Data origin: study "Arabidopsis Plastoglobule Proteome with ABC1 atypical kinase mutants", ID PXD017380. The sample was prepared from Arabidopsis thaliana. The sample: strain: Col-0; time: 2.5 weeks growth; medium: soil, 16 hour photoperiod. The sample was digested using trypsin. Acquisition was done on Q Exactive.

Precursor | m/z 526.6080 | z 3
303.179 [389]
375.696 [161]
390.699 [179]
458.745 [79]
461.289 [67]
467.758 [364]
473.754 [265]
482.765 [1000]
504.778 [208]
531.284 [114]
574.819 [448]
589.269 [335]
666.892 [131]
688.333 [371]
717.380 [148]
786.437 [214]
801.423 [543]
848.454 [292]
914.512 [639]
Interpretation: GSDGLPHLIVNGDQR
Match confidence: very high
Theoretical neutral mass: 1576.7958 Da | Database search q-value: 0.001 | Measured neutral mass: 1576.802 Da | Termini: one end was not made by the enzyme | Order not shown by the fragments: G1-S2, D3-L5, P6-H7, N11-D13, Q14-R15
Interpreted peaks:
| m/z | ion |
|---|---|
| 914.512 | y8 |
| 801.423 | y7 |
| 574.819 | y10(2+) |
| 303.179 | y2 |
| 688.333 | y6 |
| 589.269 | y5 |
| 717.380 | y13(2+) |
| 461.289 | internal-LPHL |